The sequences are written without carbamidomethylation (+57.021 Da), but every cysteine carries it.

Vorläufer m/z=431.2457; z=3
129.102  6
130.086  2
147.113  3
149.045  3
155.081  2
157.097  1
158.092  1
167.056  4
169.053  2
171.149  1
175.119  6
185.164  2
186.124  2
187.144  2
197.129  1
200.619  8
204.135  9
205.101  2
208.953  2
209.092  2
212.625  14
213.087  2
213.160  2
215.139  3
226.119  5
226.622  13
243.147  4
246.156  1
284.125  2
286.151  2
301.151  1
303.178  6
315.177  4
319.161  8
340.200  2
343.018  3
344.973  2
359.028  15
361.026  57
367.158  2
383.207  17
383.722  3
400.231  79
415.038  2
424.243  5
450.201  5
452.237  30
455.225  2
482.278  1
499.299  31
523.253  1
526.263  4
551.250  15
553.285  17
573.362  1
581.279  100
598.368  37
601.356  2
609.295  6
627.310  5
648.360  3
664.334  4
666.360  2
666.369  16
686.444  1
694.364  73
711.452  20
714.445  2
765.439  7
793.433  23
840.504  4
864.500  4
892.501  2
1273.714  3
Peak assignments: 175.119 = y1, 246.156 = y2, 303.178 = y3, 400.231 = y4, 200.619 = y4²⁺, 499.299 = y5, 598.368 = y6, 711.452 = y7, 315.177 = b3, 158.092 = b3²⁺, 452.237 = b4, 226.622 = b4²⁺, 581.279 = b5, 694.364 = b6, 793.433 = b7, 892.501 = b8, 286.151 = y3-NH3, 383.207 = y4-NH3, 482.278 = y5-NH3, 424.243 = a4, 553.285 = a5, 666.369 = a6, 765.439 = a7, 864.500 = a8, 155.081 = int(PG), 185.164 = int(LV-CO), 197.129 = int(VP), 213.160 = int(LV), 226.119 = int(PGA)
Interpretation: RASHELVVPGAR
Estimated probability: 99%
PTMs: none
Formula: C55H94N20O16
Monoisotopic mass: 1290.7157 Da
Matched intensity: 70%
Neutral mass: 1290.715 Da
Order not fixed by the main ion series: R1-S3

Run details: Species in the dataset: Spodoptera frugiperda and Trichoplusia ni. Recorded for this sample: strain: High Five; material: cells; extract: tryptic peptides, high pH reversed-phase prefractionated; method: MaxQuant Andromeda peak list, HCD FTMS. Enzyme: trypsin. Peaks come from MaxQuant's processed lists, in which most multiply charged fragments are given as 1+.